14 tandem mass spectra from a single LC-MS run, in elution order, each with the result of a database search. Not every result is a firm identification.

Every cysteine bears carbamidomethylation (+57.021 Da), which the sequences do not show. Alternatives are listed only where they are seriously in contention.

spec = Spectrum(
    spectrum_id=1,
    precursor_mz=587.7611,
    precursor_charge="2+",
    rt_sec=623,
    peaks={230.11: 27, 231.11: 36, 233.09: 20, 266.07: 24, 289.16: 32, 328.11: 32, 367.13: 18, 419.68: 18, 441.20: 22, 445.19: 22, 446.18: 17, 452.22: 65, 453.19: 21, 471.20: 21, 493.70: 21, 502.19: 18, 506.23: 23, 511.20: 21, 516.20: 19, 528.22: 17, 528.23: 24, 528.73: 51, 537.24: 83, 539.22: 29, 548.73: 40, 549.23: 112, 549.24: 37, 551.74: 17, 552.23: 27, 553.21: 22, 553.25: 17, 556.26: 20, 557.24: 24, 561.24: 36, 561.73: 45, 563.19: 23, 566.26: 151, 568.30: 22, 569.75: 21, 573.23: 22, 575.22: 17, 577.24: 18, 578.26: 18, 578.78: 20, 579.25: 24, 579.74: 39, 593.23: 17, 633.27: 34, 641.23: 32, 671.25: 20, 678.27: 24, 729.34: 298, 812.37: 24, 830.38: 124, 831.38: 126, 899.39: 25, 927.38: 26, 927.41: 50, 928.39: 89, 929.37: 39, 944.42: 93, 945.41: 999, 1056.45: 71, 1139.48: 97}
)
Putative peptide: TQN[Deamidated]TYNYNR, secure
Matched peaks: 289.16 y(2); 452.22 y(3); 566.26 y(4); 729.34 y(5); 830.38 y(6); 945.41 y(7); 537.24 y(8)++; 230.11 b(2); 446.18 b(4); 549.24 y(4)-NH3; 812.37 y(6)-H2O; 927.41 y(7)-H2O; 928.39 y(7)-NH3; 1056.45 y(8)-NH3; 528.23 y(8)-H2O++; 528.73 y(8)-NH3++; 328.11 b(3)-NH3; 579.25 parent-NH3++; 831.38 y(6) 13C

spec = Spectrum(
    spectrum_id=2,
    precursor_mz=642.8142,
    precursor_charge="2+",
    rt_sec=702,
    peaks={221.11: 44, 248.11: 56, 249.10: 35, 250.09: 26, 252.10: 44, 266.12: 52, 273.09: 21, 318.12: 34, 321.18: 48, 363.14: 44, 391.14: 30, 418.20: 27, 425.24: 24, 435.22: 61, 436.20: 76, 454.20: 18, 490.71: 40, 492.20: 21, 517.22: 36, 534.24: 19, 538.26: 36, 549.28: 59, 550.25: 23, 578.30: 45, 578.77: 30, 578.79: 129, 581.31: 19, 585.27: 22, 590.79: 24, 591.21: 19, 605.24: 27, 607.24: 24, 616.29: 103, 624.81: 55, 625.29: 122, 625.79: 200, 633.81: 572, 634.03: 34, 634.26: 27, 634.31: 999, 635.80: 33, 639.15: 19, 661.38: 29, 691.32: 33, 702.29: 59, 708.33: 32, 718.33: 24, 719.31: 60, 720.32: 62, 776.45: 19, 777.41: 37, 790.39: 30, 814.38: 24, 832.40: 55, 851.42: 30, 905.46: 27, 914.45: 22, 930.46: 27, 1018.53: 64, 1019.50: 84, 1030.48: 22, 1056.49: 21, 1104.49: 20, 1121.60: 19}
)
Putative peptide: QHNQDLIN[Deamidated]SSK, favoured
Matched peaks: 321.18 y(3); 436.20 y(4); 549.28 y(5); 777.41 y(7); 905.46 y(8); 1019.50 y(9); 578.79 y(10)++; 266.12 b(2); 418.20 y(4)-H2O; 248.11 b(2)-H2O; 249.10 b(2)-NH3; 363.14 b(3)-NH3; 605.24 b(5)-H2O; 718.33 b(6)-H2O; 719.31 b(6)-NH3; 832.40 b(7)-NH3; 633.81 parent-H2O++; 634.31 parent-NH3++

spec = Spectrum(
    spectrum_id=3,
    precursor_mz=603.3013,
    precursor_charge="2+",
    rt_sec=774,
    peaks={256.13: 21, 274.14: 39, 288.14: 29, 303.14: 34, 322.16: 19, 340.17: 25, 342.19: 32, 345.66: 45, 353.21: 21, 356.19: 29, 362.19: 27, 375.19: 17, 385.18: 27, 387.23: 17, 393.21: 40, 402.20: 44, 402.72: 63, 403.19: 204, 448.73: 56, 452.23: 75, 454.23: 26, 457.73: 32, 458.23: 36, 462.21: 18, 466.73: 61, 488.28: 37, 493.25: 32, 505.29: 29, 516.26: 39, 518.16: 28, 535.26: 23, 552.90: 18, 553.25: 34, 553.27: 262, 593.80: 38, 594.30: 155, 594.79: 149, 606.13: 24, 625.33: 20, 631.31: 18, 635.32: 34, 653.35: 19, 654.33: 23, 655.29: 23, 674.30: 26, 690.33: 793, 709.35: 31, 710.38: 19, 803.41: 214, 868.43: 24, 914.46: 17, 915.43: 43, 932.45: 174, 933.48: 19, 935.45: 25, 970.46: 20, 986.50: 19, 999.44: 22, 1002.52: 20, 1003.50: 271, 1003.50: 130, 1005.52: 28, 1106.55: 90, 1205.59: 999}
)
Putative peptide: TTAQ[Deamidated]IHTNYR, secure
Matched peaks: 452.23 y(3); 553.27 y(4); 690.33 y(5); 345.66 y(5)++; 803.41 y(6); 932.45 y(7); 466.73 y(7)++; 1003.50 y(8); 274.14 b(3); 403.19 b(4); 516.26 b(5); 868.43 b(8); 535.26 y(4)-H2O; 393.21 y(6)-H2O++; 914.46 y(7)-H2O; 915.43 y(7)-NH3; 457.73 y(7)-H2O++; 493.25 y(8)-H2O++; 385.18 b(4)-H2O; 635.32 b(6)-H2O; 375.19 a(4); 594.30 parent-H2O++; 594.79 parent-NH3++; 1205.59 parent; 458.23 y(7)-H2O++ 13C

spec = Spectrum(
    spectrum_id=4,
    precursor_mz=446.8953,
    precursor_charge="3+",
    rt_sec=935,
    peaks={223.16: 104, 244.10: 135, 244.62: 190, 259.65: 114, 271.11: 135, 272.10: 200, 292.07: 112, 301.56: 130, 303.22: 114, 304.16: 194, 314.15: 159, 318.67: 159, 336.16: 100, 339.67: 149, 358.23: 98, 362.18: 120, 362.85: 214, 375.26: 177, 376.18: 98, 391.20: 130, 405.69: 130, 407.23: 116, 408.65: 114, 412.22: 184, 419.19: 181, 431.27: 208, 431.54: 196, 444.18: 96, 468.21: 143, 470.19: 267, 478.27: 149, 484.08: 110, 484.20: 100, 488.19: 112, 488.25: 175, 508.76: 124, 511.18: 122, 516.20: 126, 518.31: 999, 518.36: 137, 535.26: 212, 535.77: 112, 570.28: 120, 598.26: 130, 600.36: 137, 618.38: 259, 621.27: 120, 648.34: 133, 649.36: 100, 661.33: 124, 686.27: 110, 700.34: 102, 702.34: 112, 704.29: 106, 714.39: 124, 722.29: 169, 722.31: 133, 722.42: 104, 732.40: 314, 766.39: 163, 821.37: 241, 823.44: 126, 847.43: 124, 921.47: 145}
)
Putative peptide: SFTTST[Dehydrated]DVSGAKR, outside chance / SFTTSTD[Dehydrated]VSGAKR, outside chance / SFTTS[Dehydrated]TDVSGAKR, outside chance / SFTT[Dehydrated]STDVSGAKR, outside chance
The fragments leave the site open.
Matched peaks under the best match: 303.22 y(2); 431.27 y(4); 518.31 y(5); 259.65 y(5)++; 732.40 y(7); 336.16 b(3); 722.29 b(7); 821.37 b(8); 714.39 y(7)-H2O; 419.19 b(4)-H2O; 704.29 b(7)-H2O

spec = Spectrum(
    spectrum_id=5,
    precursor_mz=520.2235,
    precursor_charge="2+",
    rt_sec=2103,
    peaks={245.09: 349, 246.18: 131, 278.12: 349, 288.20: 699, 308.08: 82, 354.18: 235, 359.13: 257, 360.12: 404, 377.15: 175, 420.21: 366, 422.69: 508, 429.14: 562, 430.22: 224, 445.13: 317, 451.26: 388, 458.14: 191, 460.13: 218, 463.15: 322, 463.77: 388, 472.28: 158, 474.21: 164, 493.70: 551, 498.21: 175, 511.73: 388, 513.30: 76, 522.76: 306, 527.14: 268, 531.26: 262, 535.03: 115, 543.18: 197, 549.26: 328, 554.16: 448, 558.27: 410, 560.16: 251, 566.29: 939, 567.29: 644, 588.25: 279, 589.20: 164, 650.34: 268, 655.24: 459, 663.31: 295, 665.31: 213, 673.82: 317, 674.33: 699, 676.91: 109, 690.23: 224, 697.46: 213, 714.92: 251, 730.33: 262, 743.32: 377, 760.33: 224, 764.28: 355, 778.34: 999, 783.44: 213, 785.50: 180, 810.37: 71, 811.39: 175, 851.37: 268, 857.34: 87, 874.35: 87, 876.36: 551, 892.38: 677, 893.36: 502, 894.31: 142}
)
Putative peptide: FD[Dehydrated]DNDYLR, uncertain / FDD[Dehydrated]NDYLR, uncertain
The fragments leave the site open.
Matched peaks under the best match: 288.20 y(2); 451.26 y(3); 566.29 y(4); 892.38 y(7); 245.09 b(2); 360.12 b(3); 589.20 b(5); 549.26 y(4)-NH3; 663.31 y(5)-NH3; 778.34 y(6)-NH3; 874.35 y(7)-H2O

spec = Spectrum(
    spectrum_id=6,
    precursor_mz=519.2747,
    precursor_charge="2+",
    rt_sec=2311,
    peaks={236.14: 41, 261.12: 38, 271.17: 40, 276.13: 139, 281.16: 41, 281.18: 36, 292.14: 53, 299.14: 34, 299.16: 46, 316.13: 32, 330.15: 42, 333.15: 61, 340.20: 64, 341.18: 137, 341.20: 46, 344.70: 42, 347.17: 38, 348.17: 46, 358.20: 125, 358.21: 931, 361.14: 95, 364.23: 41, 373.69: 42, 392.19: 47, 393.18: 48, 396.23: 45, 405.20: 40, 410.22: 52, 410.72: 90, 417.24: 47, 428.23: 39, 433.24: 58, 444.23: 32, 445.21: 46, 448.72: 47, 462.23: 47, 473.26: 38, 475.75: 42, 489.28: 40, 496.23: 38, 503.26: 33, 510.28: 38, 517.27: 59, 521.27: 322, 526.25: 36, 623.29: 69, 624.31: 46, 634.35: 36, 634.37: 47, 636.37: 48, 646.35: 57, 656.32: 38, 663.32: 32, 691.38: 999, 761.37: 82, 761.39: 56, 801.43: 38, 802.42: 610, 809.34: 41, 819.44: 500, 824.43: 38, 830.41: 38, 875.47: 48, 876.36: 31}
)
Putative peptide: AFQGLYPNK, secure
Matched peaks: 358.21 y(3); 521.27 y(4); 634.35 y(5); 691.38 y(6); 819.44 y(7); 410.22 y(7)++; 347.17 b(3); 517.27 b(5); 340.20 y(3)-H2O; 341.18 y(3)-NH3; 503.26 y(4)-H2O; 802.42 y(7)-NH3; 663.32 b(6)-NH3; 489.28 a(5); 276.13 internal-FQ; 462.23 internal-QGLY

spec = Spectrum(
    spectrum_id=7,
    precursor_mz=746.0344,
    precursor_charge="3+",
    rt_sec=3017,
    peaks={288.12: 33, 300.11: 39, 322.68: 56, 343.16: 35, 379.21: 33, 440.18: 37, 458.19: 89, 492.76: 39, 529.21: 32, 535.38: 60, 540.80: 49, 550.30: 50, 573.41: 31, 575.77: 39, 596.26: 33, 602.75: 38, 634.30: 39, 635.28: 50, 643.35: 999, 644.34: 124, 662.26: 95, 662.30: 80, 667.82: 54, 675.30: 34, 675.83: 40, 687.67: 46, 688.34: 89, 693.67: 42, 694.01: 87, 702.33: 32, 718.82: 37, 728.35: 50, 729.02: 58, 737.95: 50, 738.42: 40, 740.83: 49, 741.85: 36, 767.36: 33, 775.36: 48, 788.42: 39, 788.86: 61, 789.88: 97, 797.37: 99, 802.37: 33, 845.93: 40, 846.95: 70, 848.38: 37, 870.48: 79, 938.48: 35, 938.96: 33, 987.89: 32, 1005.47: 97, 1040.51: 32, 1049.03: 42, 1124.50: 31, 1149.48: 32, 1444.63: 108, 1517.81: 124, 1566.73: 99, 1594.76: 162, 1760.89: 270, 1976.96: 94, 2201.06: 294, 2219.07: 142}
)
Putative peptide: GTTTDAN[Deamidated]GKYELNNLPNGSLR, probable
Matched peaks: 643.35 y(6); 870.48 y(8); 492.76 y(9)++; 1517.81 y(13); 1760.89 y(16); 938.48 y(17)++; 1976.96 y(18); 662.26 b(7); 740.83 b(14)++; 797.37 b(15)++; 738.42 y(7)-H2O; 540.80 y(10)-NH3++; 343.16 b(4)-H2O; 458.19 b(5)-H2O; 675.30 b(13)-NH3++; 788.86 b(15)-NH3++; 288.12 internal-TDA

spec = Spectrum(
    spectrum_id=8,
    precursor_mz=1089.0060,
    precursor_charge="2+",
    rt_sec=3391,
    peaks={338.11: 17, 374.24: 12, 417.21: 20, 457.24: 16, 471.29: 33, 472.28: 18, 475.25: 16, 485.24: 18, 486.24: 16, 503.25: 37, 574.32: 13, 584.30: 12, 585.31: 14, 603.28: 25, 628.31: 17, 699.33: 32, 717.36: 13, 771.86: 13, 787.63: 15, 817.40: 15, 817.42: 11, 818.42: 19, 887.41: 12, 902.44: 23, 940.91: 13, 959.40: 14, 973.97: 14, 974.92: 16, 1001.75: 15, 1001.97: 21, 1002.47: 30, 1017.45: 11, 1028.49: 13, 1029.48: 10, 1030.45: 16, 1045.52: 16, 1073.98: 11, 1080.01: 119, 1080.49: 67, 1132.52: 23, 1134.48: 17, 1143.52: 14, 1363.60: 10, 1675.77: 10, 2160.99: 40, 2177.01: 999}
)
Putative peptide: SSGTGIVNTDIDYN[Ammonia-loss]NGDPNIK, outside chance / SSGTGIVNTDIDYNN[Ammonia-loss]GDPNIK, outside chance
The fragments leave the site open.
Matched peaks under the best match: 374.24 y(3); 471.29 y(4); 1017.45 y(9); 1001.97 y(19)++; 503.25 b(6); 817.40 b(9); 1045.52 b(11); 485.24 b(6)-H2O; 584.30 b(7)-H2O; 699.33 b(8)-NH3; 1028.49 b(11)-NH3; 1143.52 b(12)-NH3; 1080.01 parent-H2O++; 1080.49 parent-NH3++; 2177.01 parent; 1002.47 y(19)++ 13C

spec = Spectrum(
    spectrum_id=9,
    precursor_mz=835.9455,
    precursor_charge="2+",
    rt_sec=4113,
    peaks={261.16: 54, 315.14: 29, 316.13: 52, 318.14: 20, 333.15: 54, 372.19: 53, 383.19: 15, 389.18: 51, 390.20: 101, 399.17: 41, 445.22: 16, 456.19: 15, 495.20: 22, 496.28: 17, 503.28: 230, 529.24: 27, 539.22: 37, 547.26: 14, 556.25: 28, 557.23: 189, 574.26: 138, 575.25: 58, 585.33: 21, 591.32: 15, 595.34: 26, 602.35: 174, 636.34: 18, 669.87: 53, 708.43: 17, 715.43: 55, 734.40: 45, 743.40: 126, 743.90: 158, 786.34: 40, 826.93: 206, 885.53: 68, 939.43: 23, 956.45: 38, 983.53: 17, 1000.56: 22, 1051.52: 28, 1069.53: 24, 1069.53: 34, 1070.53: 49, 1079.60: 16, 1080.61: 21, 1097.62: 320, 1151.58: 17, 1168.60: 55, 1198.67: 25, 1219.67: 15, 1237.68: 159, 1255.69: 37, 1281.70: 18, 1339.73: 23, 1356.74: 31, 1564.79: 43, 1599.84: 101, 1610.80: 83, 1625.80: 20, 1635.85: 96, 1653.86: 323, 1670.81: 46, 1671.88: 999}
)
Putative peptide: ANFT[Dehydrated]GTPDGLIVIENK, favoured / ANFTGT[Dehydrated]PDGLIVIENK, outside chance
The fragments leave the site open.
Matched peaks under the best match: 261.16 y(2); 390.20 y(3); 503.28 y(4); 602.35 y(5); 715.43 y(6); 885.53 y(8); 1000.56 y(9); 1097.62 y(10); 1198.67 y(11); 1255.69 y(12); 669.87 y(13)++; 743.40 y(14)++; 1599.84 y(15); 333.15 b(3); 574.26 b(6); 786.34 b(8); 956.45 b(10); 1069.53 b(11); 1168.60 b(12); 1281.70 b(13); 372.19 y(3)-H2O; 585.33 y(5)-NH3; 983.53 y(9)-NH3; 1079.60 y(10)-H2O; 591.32 y(11)-NH3++; 1237.68 y(12)-H2O; 734.40 y(14)-H2O++; 315.14 b(3)-H2O; 316.13 b(3)-NH3; 399.17 b(4)-NH3; 456.19 b(5)-NH3; 556.25 b(6)-H2O; 557.23 b(6)-NH3; 939.43 b(10)-NH3; 1051.52 b(11)-H2O; 1151.58 b(12)-NH3; 826.93 parent-H2O++; 383.19 internal-PDGL; 389.18 internal-FT[Dehydrated]GT; 496.28 internal-PDGLI; 595.34 internal-PDGLIV; 743.90 y(14)++ 13C; 1080.61 y(10)-H2O 13C

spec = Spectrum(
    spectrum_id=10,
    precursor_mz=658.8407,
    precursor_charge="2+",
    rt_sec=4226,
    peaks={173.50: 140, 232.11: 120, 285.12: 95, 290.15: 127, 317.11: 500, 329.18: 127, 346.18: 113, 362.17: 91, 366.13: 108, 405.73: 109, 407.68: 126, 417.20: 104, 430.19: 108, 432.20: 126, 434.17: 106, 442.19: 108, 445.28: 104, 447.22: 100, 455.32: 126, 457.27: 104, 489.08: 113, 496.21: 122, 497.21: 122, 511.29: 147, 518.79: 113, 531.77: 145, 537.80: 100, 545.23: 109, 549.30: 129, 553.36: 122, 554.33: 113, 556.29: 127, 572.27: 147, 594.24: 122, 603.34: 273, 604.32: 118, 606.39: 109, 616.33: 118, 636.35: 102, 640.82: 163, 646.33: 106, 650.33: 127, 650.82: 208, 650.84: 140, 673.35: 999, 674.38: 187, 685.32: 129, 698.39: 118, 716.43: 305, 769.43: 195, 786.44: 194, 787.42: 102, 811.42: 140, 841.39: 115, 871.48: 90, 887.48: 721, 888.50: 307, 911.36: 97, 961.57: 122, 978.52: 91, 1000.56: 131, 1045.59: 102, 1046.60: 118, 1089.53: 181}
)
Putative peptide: N[Deamidated]SNLTLYLSYK, outside chance / NSN[Deamidated]LTLYLSYK, outside chance
The fragments leave the site open.
Matched peaks under the best match: 673.35 y(5); 786.44 y(6); 887.48 y(7); 1000.56 y(8); 317.11 b(3); 430.19 b(4); 769.43 y(6)-NH3; 549.30 y(9)-NH3++; 650.33 parent-NH3++; 329.18 internal-NLT

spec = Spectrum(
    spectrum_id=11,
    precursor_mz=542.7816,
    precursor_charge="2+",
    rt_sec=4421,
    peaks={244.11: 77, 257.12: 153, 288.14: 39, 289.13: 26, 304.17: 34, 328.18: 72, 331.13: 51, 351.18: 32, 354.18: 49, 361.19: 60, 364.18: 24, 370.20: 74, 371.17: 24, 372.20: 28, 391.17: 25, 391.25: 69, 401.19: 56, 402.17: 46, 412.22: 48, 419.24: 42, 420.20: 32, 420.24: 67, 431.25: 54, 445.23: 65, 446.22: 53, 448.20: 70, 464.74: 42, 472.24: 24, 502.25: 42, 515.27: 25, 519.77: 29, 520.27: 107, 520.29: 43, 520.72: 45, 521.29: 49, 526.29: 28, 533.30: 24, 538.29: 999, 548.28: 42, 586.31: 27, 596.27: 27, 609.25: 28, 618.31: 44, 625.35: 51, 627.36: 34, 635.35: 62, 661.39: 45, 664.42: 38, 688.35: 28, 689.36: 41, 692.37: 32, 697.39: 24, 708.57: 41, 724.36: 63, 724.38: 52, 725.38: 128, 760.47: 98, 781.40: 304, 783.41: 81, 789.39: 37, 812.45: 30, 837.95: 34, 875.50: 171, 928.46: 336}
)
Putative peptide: GVFGWPAIHT, secure
Matched peaks: 257.12 y(2); 370.20 y(3); 538.29 y(5); 724.38 y(6); 781.40 y(7); 928.46 y(8); 464.74 y(8)++; 304.17 b(3); 361.19 b(4); 520.29 y(5)-H2O; 419.24 internal-PAIH

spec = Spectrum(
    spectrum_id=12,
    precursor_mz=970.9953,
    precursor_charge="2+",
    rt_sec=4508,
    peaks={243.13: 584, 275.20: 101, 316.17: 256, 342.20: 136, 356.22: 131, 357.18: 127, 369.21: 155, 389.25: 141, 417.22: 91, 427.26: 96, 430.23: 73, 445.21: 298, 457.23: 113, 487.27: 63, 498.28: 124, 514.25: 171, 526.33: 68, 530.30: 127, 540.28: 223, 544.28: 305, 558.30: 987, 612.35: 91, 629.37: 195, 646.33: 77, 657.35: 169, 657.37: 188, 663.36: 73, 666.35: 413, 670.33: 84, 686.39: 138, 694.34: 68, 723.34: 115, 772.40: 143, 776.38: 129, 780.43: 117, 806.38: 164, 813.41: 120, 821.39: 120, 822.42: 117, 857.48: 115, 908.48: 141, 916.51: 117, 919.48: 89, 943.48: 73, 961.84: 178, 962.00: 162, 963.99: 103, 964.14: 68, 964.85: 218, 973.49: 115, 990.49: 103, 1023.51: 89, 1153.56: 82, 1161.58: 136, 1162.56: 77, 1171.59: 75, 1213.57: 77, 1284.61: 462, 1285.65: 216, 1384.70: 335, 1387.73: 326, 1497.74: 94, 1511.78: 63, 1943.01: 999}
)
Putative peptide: AMIELVDFNELYNGGKK, secure
Matched peaks: 275.20 y(2); 389.25 y(4); 666.35 y(6); 908.48 y(8); 1284.61 y(11); 813.41 y(14)++; 316.17 b(3); 445.21 b(4); 558.30 b(5); 657.37 b(6); 772.40 b(7); 1162.56 b(10); 540.28 b(5)-H2O; 530.30 a(5); 629.37 a(6); 962.00 parent-H2O++; 342.20 internal-ELV; 356.22 internal-IEL; 457.23 internal-ELVD

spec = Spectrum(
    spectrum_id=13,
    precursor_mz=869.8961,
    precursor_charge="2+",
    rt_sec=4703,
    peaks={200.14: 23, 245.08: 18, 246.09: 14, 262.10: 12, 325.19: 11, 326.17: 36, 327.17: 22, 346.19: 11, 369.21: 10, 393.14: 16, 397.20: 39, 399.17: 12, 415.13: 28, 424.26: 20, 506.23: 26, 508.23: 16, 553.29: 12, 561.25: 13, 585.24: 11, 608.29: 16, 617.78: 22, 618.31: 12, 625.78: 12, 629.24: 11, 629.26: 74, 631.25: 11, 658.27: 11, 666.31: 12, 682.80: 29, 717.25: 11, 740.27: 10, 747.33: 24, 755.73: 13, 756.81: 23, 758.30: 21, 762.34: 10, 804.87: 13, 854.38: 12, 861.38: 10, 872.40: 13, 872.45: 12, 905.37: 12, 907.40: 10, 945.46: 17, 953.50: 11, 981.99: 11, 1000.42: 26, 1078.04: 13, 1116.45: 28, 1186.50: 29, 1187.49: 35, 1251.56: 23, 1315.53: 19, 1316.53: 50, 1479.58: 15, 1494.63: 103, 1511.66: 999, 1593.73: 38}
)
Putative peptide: unassigned

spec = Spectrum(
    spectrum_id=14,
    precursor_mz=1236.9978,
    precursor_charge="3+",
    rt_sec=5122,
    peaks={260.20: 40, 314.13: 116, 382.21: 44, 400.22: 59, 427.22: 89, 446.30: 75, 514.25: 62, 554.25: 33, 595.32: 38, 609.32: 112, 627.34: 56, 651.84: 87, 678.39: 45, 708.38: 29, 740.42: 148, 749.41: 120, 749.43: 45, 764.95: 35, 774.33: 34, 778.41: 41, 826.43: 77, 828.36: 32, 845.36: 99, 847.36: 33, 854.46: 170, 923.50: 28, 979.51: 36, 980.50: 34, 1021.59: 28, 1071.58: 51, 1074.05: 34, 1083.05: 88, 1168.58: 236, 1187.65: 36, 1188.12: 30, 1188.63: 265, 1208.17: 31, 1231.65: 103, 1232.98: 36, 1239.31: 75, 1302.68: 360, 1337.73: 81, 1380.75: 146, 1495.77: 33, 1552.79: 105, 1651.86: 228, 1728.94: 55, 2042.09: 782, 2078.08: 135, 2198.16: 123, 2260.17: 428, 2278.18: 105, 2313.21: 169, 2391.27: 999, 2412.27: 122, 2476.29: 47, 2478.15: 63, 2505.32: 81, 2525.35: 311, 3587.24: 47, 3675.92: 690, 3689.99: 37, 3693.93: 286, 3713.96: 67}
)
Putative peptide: no reliable match

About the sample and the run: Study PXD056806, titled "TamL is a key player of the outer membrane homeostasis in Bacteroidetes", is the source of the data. In terms of species, the sample is from Flavobacterium johnsoniae. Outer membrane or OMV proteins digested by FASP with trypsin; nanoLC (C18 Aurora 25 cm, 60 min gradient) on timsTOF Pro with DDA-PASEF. The digest was prepared with trypsin. Note that the instrument was timsTOF Pro.